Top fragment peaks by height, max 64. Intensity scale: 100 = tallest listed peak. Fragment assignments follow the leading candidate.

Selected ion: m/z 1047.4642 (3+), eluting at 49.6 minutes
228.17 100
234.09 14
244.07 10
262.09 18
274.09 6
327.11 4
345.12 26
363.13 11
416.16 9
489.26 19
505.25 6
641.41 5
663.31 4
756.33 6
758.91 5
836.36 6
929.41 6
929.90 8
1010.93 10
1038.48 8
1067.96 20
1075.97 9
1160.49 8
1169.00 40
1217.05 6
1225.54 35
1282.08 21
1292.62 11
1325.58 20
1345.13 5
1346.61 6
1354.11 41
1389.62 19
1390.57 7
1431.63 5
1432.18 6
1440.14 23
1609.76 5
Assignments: y4 = 489.26 | y8 = 1038.48 | y11 = 1325.58 | y13^2 = 756.33 | y14^2 = 836.36 | y15^2 = 929.41 | y16^2 = 1010.93 | y17^2 = 1067.96 | y18^2 = 1169.00 | y19^2 = 1225.54 | y20^2 = 1282.08 | y22^2 = 1354.11 | y23^2 = 1389.62 | y24^2 = 1440.14 | b2 = 262.09 | b3 = 363.13 | b24^2 = 1390.57 | y18-NH3^2 = 1160.49 | y24-NH3^2 = 1431.63 | b2-H2O = 244.07 | b3-H2O = 345.12 | b4-H2O = 416.16 | a2 = 234.09 | y15^2+i = 929.90
Likeliest peptide: C(cam)TTAGSLLW(ox)NYWC(cam)SVTADYDRDGAWR (confidence 75%) or something else (confidence 25%)
Precursor neutral mass: 3139.371 Da

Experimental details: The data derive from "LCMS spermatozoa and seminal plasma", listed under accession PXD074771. Species sampled: Equus caballus. Enzymatic digestion was performed using trypsin. For these measurements the instrument was Q Exactive HF and fragmentation was done by HCD.